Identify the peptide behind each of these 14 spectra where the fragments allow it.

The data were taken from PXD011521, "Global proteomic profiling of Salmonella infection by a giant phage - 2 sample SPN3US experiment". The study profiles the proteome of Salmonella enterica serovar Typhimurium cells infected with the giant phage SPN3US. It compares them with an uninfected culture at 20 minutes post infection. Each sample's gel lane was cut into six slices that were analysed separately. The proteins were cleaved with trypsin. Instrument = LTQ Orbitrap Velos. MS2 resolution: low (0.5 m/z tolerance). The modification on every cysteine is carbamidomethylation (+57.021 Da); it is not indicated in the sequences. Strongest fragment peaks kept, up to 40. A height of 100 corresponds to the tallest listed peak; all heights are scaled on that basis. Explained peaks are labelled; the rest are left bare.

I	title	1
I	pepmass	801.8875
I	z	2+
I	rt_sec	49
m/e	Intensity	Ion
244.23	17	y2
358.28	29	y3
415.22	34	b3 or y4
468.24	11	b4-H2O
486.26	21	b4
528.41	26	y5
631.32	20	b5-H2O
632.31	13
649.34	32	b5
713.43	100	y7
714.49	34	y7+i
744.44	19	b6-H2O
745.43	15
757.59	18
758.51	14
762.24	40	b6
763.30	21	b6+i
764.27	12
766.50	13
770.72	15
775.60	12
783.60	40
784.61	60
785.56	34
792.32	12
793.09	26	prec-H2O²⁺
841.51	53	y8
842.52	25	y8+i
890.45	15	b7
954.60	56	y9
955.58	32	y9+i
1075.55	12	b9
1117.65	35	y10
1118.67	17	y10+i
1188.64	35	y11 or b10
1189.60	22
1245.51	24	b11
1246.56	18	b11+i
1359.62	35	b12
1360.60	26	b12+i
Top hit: (ac)-ENEAYLQGQLGNPK - 80% or something else - 20%

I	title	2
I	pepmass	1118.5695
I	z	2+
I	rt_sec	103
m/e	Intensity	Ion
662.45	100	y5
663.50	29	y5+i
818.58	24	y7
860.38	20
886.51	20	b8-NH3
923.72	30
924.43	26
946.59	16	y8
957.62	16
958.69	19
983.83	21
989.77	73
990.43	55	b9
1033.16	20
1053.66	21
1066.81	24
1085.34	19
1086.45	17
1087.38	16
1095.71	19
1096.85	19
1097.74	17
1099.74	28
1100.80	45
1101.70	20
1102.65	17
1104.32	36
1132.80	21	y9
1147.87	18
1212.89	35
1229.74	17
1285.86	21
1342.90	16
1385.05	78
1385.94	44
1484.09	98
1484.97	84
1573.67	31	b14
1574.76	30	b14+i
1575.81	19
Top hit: WGFAVVENSLWQGVPNYLR as its M+1 isotope - 65% or something else - 35%

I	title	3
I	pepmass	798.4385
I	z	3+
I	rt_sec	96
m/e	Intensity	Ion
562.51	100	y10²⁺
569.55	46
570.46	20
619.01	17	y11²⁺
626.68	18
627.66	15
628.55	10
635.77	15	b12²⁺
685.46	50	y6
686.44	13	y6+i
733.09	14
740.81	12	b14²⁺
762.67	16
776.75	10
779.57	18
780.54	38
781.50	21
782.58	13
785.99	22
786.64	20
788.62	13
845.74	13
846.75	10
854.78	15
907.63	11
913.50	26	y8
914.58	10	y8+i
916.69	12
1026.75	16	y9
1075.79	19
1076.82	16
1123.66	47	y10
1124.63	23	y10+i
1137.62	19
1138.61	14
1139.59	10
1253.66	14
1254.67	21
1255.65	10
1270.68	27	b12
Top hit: QLVGYLVSH(ox)SGLPLDLPALQEK - 35% or something else - 65%

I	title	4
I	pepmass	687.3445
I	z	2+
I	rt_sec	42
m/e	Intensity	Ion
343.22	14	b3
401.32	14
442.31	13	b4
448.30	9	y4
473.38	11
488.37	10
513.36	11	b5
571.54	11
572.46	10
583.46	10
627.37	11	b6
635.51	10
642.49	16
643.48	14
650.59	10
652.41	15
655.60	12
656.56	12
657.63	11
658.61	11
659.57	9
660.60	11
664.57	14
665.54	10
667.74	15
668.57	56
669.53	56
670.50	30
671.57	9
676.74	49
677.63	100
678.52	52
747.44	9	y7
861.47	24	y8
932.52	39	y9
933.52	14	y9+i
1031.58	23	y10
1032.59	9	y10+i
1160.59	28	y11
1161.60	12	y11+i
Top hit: NVQ(deam)VANADLTEAK - 85% or N(deam)VQVANADLTEAK - 10%
Chemical formula: C57H96N16O23; Precursor error: -6.5 ppm; Share of listed intensity explained: 27%

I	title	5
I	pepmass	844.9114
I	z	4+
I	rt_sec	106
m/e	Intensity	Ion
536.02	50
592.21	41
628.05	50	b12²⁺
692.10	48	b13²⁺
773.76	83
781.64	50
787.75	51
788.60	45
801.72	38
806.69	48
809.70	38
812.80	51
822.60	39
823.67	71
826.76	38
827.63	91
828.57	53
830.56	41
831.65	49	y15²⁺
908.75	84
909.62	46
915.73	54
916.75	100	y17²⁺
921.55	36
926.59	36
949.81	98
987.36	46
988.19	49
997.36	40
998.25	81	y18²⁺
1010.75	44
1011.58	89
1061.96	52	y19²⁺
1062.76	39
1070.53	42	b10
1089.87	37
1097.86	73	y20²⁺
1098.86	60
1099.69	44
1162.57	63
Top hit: AEDRDAVEALLAQYGLADCVH(ox)YLGQALAGDR - 35% or something else - 65%

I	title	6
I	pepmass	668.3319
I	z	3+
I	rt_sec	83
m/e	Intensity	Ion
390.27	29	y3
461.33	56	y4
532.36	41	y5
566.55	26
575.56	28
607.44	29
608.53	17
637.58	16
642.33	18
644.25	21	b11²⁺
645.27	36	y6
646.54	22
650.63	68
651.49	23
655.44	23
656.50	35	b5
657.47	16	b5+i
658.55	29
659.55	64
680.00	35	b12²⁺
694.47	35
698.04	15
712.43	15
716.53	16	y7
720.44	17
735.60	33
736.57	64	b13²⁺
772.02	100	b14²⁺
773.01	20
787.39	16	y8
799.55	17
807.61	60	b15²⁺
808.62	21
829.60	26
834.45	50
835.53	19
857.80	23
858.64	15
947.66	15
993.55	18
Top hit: HYP(ox)LEADNIFAAIAATNR - 20% or H(ox)YPLEADNIFAAIAATNR - 20% or something else - 60%

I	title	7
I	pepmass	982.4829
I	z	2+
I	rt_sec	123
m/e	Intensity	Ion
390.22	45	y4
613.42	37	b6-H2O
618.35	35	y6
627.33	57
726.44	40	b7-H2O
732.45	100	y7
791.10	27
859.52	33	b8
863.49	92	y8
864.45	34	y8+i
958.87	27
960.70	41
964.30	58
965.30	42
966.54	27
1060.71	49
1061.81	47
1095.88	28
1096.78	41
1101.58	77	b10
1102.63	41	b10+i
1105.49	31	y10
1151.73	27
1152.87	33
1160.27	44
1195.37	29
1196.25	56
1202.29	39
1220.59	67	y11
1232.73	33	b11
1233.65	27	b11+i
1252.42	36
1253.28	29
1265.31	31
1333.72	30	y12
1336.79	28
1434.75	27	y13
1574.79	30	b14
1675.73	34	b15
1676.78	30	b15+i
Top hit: (+26)-LAVGYTLDELMNDITGGR - 85% or something else - 15%
Precursor error: -10.6 ppm; Share of listed intensity explained: 51%

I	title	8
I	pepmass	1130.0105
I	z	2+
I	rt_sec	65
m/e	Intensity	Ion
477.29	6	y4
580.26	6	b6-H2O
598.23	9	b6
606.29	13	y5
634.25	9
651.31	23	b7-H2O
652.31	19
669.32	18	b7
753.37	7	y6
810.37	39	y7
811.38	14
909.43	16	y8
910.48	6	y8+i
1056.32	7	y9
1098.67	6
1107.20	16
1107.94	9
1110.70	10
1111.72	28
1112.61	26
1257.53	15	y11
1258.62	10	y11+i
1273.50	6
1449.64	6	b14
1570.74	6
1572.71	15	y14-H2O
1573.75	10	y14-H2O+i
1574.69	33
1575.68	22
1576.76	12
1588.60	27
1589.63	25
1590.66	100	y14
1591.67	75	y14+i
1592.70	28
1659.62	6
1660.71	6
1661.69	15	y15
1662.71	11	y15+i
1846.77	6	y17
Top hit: TPDVNAAP(ox)GYSNFVGFETNSR - 70% or something else - 30%

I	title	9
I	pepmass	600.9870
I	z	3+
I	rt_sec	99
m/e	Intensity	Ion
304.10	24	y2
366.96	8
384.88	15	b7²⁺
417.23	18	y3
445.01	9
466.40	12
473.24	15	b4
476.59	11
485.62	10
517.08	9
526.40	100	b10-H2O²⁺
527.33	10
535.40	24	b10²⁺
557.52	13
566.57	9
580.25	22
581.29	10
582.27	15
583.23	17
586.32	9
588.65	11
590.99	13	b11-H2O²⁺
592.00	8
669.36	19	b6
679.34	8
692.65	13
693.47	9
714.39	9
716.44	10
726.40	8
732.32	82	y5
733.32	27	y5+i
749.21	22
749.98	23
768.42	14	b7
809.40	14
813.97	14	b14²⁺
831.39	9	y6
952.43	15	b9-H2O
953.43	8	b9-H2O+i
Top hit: (+26)-LGLYPVVDSVEWIER - 80% or something else - 20%

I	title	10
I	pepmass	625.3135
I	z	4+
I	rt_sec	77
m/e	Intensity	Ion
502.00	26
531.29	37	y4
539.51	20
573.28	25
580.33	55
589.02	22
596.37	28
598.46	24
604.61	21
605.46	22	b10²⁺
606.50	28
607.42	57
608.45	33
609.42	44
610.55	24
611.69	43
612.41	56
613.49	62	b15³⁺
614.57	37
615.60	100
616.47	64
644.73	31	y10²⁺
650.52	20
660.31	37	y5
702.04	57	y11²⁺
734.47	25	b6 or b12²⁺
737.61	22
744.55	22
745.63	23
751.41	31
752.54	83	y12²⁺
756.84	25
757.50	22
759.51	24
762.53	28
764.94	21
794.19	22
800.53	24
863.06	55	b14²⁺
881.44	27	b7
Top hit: VEDKYVFLTNEEKEIENEIR as its M+1 isotope - 98%
Chemical formula: C110H173N27O39; Share of listed intensity explained: 31%

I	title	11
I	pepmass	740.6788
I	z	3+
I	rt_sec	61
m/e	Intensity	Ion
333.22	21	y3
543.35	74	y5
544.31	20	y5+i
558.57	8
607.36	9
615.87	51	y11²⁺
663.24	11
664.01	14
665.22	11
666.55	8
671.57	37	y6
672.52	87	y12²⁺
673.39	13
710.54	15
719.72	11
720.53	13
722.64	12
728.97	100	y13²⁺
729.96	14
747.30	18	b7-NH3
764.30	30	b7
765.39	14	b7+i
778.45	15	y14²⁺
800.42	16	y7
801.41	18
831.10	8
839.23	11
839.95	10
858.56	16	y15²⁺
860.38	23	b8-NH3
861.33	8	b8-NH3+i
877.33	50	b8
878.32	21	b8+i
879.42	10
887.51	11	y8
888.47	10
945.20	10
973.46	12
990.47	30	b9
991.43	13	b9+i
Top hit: FDGNACVLLNN(deam)NSEQPIGTR - 25% or FDGNACVLLNNNSEQ(deam)PIGTR - 20% or FDGNACVILNNNSEQ(deam)PIGTR - 20% or FDGNACVLLNNN(deam)SEQPIGTR - 15% or something else - 20%

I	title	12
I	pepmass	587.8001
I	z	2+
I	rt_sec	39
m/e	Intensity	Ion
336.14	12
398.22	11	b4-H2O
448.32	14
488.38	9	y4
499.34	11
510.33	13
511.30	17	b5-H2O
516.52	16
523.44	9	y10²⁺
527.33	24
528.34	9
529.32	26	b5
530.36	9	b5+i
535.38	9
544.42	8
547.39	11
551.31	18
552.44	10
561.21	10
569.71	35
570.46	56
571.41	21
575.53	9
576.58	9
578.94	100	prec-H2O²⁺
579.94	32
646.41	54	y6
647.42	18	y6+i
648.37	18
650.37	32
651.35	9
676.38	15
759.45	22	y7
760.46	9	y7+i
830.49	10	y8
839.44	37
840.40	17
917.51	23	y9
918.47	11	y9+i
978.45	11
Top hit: (ac)-SQSALGTAIER - 80% or something else - 20%

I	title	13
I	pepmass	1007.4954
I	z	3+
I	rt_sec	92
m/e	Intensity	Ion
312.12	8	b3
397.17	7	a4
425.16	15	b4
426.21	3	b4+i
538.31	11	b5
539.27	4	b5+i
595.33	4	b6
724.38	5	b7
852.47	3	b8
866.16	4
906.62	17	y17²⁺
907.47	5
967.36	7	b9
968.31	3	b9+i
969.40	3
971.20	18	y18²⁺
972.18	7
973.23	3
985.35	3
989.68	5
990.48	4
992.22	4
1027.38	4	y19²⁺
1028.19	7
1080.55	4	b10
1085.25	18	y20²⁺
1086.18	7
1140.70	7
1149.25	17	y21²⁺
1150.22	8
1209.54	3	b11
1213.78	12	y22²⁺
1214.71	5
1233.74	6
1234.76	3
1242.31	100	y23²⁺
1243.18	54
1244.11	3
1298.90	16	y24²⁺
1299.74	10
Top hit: (+26)-LGDLIGEQDIEPLLQAANSDRDDAQAAR - 40% or something else - 60%

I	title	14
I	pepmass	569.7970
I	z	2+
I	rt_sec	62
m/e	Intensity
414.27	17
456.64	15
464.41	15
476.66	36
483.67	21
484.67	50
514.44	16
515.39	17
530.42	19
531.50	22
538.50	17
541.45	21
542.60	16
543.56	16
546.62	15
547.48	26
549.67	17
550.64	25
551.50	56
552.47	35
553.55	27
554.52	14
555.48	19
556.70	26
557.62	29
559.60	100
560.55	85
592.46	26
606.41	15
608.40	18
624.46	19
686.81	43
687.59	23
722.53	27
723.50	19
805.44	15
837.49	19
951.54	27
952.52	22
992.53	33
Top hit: no peptide assigned